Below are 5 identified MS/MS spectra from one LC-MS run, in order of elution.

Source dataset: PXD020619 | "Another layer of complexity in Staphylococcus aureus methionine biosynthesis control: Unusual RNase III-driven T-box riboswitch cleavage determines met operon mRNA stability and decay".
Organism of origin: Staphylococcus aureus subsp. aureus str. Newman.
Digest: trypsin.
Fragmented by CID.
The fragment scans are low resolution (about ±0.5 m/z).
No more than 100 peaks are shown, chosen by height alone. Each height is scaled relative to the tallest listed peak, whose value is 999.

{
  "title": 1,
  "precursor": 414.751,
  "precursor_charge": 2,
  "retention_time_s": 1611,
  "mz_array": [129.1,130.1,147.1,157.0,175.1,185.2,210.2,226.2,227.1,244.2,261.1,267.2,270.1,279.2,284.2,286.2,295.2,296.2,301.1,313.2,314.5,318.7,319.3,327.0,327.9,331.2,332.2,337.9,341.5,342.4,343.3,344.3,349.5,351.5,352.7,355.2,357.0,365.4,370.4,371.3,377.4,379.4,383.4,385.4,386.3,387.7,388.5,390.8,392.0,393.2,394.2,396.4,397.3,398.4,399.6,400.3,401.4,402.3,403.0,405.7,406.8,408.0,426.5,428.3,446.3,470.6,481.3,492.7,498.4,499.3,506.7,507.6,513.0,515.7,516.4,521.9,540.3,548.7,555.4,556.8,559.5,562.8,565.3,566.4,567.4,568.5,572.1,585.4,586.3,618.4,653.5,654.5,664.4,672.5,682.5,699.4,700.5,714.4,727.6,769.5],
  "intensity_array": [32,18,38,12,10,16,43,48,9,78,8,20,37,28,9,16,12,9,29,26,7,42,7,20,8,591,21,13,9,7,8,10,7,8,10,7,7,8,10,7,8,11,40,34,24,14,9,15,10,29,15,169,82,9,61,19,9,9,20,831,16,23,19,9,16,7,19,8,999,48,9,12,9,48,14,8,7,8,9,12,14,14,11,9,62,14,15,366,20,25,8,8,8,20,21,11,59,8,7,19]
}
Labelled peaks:
b4 498.4
prec-H2O 2+ 405.7
y3 331.2
b5 585.4
y2 244.2
b5-H2O 567.4
y2-H2O 226.2
b4 iso1 499.3
b3 383.4
y1 147.1
b2 270.1
y3-H2O 313.2
b6 682.5
y6 672.5
b5 iso1 586.3
b5-H2O iso1 568.5
Candidate sequences:
1. RLIDSPK	0.99
Share of listed intensity explained: 68%
Precursor neutral mass: 827.487 Da

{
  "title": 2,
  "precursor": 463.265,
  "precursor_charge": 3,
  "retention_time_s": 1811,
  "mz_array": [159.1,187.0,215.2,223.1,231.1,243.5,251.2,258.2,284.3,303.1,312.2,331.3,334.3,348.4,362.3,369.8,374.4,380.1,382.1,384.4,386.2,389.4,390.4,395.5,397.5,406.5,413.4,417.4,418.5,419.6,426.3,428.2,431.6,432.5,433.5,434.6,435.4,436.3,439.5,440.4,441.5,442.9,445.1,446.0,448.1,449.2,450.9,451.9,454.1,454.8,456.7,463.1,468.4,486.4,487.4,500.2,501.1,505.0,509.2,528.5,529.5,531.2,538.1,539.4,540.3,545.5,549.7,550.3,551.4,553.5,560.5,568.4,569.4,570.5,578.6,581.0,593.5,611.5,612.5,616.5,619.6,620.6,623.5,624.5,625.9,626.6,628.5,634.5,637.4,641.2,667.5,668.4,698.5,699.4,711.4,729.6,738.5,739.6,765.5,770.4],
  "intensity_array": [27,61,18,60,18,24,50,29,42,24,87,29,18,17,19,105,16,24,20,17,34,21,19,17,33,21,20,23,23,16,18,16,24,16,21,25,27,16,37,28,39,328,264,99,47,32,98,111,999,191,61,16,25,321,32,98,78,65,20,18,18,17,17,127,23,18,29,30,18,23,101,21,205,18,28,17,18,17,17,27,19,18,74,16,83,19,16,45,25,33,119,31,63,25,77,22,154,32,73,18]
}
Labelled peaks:
b8-H2O 2+ 442.9
y4 486.4
y10 2+ 569.4
b8 2+ 451.9
y10-H2O 2+ 560.5
b9 2+ 500.2
y5 2+ 312.2
y11 2+ 625.9
y5 623.5
b7 765.5
b2 251.2
y4 iso1 487.4
b5 550.3
b6 637.4
y3 389.4
y5 iso1 624.5
Candidate sequences:
1. HIEIGSKHPLTR	0.99
Share of listed intensity explained: 28%
Precursor neutral mass: 1386.773 Da

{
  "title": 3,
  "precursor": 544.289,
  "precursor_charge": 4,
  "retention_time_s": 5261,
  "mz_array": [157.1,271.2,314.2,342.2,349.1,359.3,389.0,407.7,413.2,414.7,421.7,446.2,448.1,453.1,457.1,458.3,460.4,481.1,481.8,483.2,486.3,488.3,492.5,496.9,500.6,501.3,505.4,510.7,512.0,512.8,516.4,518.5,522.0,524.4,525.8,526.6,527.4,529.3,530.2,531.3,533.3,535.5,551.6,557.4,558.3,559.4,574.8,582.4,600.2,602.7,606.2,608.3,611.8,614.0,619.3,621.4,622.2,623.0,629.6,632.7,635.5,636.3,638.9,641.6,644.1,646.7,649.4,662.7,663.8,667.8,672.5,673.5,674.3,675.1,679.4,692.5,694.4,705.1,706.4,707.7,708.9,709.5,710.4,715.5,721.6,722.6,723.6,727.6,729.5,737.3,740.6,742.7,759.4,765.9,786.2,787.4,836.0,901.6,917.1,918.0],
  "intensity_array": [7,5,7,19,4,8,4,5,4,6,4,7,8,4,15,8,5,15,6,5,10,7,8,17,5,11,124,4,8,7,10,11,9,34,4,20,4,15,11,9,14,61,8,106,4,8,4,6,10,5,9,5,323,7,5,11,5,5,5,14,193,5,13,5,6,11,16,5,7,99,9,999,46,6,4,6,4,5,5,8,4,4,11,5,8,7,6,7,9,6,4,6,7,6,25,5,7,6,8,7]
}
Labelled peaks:
y18 3+ 673.5
y16 3+ 611.8
y17 3+ 635.5
b5 505.4
y10 2+ or y15 3+ 557.4
y14 3+ 524.4
y14 2+ 786.2
Candidate sequences:
1. GVNAYVETVKAEGFNHVIAR	0.99
Share of listed intensity explained: 67%
Precursor neutral mass: 2173.127 Da

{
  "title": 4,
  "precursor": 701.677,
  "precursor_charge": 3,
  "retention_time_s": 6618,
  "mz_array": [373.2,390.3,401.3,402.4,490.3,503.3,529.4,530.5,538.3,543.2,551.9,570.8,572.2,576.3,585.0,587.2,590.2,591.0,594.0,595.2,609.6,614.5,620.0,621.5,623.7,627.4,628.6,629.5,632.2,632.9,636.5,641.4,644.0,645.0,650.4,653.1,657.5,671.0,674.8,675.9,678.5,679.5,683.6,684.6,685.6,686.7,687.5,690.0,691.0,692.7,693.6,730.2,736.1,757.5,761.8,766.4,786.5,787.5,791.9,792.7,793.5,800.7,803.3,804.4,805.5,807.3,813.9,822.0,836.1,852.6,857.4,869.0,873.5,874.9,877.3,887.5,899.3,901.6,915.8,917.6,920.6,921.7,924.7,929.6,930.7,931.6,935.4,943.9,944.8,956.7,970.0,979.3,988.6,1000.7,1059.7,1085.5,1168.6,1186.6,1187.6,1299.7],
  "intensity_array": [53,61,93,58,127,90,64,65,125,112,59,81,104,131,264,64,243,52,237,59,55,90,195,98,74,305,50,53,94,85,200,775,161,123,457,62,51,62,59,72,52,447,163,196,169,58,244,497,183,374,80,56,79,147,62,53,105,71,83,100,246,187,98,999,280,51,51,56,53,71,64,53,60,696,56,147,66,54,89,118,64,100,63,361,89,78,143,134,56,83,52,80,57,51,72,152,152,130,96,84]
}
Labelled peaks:
y7 804.4
b11-H2O 2+ 641.4
b11 2+ 650.4
y7 iso1 805.5
b10-H2O 2+ 585.0
b7 793.5
y5 590.2
b10 2+ 594.0
b10-H2O 1168.6
b9 1085.5
b13 2+ 757.5
y15 2+ 887.5
y16 2+ 943.9
b10 1186.6
y8 917.6
b9 2+ 543.2
b16 2+ 921.7
b5 621.5
b10 iso1 1187.6
y4 503.3
b11 1299.7
b14-H2O 2+ 791.9
b15 2+ 857.4
y3 390.3
y5 iso1 591.0
b6 678.5
Candidate sequences:
1. TDLYKGDYETLVDSIQDK	0.99
Share of listed intensity explained: 38%
Precursor neutral mass: 2102.009 Da

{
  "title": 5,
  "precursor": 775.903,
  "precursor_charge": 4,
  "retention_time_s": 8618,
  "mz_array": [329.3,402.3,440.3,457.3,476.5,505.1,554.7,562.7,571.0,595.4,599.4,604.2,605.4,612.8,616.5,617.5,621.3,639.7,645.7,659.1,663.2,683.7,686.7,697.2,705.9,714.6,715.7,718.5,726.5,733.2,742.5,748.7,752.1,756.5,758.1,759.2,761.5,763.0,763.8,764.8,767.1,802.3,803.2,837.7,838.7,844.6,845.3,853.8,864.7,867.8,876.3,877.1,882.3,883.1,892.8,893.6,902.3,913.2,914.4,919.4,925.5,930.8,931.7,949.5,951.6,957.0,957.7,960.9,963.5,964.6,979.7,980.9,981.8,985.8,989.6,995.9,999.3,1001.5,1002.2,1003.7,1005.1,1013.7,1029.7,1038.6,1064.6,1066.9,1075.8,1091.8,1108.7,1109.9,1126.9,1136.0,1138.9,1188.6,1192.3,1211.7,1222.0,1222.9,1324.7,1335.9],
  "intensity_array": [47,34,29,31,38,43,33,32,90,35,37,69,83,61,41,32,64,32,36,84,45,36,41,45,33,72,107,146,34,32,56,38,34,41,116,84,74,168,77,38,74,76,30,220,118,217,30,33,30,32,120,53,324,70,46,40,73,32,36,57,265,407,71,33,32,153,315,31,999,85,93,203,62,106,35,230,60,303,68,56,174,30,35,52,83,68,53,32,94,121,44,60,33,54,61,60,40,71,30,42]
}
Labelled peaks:
y25 3+ 963.5
y16 2+ 930.8
y23 3+ 882.3
y26 3+ 1001.5
y24 3+ 925.5
y14 2+ 837.7
y22 3+ 844.6
y17 2+ 980.9
y13-H2O 2+ 763.0
b17 2+ 957.0
y6 718.5
y12 2+ 715.7
b26 3+ 985.8
b10 2+ 571.0
y11 2+ 659.1
y5 605.4
b6 726.5
b4 457.3
Candidate sequences:
1. VNNEIRQDGNTGEMILKIDELIEEISK	0.99
Share of listed intensity explained: 45%
Precursor neutral mass: 3099.583 Da